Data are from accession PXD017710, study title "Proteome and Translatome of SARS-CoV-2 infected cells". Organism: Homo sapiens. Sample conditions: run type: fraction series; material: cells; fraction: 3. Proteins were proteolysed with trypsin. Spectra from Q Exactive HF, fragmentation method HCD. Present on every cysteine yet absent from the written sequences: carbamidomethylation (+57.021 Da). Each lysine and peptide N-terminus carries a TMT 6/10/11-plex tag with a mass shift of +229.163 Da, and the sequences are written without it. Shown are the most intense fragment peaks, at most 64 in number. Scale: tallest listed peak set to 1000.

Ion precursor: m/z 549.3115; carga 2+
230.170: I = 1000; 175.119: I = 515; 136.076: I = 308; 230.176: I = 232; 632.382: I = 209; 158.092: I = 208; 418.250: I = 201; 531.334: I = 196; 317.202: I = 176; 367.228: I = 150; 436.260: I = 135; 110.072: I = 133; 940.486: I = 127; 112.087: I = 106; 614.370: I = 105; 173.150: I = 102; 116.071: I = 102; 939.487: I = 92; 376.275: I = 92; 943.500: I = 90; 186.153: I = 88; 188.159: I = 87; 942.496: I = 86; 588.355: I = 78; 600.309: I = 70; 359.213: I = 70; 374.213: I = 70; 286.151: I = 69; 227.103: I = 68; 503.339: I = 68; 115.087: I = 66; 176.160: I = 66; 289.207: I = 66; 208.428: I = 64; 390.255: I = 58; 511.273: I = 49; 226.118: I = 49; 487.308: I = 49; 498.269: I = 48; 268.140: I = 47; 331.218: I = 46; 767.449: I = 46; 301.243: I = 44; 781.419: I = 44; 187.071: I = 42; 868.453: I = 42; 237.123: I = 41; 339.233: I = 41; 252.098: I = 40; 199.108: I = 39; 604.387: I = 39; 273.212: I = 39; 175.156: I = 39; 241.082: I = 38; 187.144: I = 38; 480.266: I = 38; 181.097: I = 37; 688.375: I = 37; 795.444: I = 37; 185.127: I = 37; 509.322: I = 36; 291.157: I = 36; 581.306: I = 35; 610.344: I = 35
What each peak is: 112.087: imm R-17, 136.076: imm Y, 158.092: y1-17, 175.119: y1, 230.170: intact tag, 286.151: y2-17, 289.207: a1, 317.202: b1, 390.255: a2, 418.250: b2, 503.339: a3, 531.334: b3, 604.387: a4, 614.370: b4-18, 632.382: b4, 767.449: a5, 781.419: y6, 795.444: b5
Interpretation: STLTYQR
Estimated confidence: high, 99%
Molecular formula: C45[13C]4H81N12[15N]O15; Calculated mass: 1096.6080 Da; Bonds covered: 6 of 6; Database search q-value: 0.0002; Protein: Plakophilin-4 (PKP4, Q99569); Residues: 461-467; Taxon: Homo sapiens; Precursor neutral mass: 1096.608 Da; Residues the ladder does not order: none